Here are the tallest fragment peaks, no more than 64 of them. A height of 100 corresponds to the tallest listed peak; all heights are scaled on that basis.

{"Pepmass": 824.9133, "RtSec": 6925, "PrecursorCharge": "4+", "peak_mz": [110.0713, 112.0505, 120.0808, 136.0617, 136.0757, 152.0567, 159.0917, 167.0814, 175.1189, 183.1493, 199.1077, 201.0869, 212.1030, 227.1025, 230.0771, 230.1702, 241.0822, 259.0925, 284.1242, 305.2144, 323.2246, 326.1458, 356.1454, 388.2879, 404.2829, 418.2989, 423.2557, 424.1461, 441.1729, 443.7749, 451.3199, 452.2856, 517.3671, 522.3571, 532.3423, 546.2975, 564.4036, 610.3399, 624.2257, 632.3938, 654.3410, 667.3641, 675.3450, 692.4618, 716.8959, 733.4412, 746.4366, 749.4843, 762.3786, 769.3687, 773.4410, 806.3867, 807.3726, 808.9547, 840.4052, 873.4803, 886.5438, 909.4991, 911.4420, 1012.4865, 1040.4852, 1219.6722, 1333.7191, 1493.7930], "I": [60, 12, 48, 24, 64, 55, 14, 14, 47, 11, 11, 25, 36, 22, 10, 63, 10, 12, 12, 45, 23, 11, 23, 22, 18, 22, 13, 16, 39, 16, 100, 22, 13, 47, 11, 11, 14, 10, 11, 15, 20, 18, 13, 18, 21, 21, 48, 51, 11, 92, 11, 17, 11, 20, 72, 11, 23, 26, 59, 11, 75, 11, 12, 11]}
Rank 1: [TMTpro]-FSDDAAEPNNDAEALVNGFEHGGLAK[TMTpro]
Probability: 99%
Modified residues: a TMTpro tag on the N-terminus and a TMTpro tag on K26 | Precursor mass error: -0.0 ppm | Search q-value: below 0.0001 | From protein: Protein bicaudal D homolog 2 (BICD2, Q8TD16) | Residues: 285-310 | Order not shown by the fragments: S2-D3, P8-A12, G18-E20, G23-L24
Annotation: imm. H (110.0713); imm. F (120.0808); int(EP-CO) (199.1077); int(AE) (201.0869); int(PN) (212.1030); int(EP) (227.1025); int(ND) (230.0771); whole tag (305.2144); int(PNN) (326.1458); int(PNND) (441.1729); y6++ (443.7749); y1 (451.3199); b1 (452.2856); y2 (522.3571); y9++ (610.3399); b3 (654.3410); y10++ (667.3641); y4 (692.4618); y11++ (716.8959); y5 (749.4843); b4 (769.3687); y12++ (773.4410); y13++ (808.9547); b5 (840.4052); y14++ (873.4803); y6 (886.5438); b6 (911.4420); a7 (1012.4865); b7 (1040.4852); y9 (1219.6722); y10 (1333.7191)

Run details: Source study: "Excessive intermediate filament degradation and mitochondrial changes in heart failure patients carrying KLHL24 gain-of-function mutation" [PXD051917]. Species sampled: Homo sapiens. Enzyme: trypsin. Instrument: Orbitrap Exploris 480 (fragmentation by HCD).